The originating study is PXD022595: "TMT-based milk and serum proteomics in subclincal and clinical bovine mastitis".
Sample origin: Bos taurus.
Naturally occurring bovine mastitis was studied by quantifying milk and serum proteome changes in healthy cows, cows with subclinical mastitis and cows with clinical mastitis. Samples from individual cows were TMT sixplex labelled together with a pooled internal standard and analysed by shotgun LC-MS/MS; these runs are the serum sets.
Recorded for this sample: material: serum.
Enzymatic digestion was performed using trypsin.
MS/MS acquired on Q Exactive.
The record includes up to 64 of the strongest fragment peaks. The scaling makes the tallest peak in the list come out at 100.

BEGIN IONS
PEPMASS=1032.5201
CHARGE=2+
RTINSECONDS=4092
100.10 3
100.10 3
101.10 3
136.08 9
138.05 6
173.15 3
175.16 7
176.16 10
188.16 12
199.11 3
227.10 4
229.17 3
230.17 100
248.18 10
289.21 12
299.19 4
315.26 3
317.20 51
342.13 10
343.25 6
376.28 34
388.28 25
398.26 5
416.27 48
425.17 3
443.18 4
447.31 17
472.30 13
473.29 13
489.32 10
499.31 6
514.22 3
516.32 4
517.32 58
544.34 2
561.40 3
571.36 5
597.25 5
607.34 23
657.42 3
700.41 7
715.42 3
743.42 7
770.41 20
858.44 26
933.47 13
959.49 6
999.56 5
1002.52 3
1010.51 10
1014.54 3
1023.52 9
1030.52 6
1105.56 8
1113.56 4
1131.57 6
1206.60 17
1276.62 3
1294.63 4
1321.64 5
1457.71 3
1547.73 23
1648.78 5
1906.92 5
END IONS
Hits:
  [TMT6plex]-SVTPEDTATYYC[Carbamidomethyl]AK[TMT6plex]: 0.99
Modified residues: a TMT 6/10/11-plex tag on the N-terminus, carbamidomethylation on C12 and a TMT 6/10/11-plex tag on K14
Chemical formula: C85[13C]8H144N18[15N]2O30S
Precursor mass error: -1.5 ppm
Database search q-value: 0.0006
Measured neutral mass: 2063.026 Da
Peptide ends: one end was not made by the enzyme
Fragment assignments: 136.08 imm. Y, 199.11 internal TP, 227.10 internal PE, 230.17 tag ion, 289.21 a1, 317.20 b1, 342.13 internal PED, 376.28 y1, 388.28 a2, 398.26 b2-H2O, 416.27 b2, 443.18 internal TPED, 447.31 y2, 489.32 a3, 499.31 b3-H2O, 514.22 internal PEDTA, 517.32 b3, 607.34 y3, 715.42 a5, 743.42 b5, 770.41 y4, 858.44 b6, 933.47 y5, 959.49 b7, 1023.52 precursor-H2O++, 1030.52 b8, 1105.56 y7, 1113.56 b9-H2O, 1131.57 b9, 1206.60 y8, 1276.62 b10-H2O, 1294.63 b10, 1321.64 y9, 1457.71 b11, 1547.73 y11, 1648.78 y12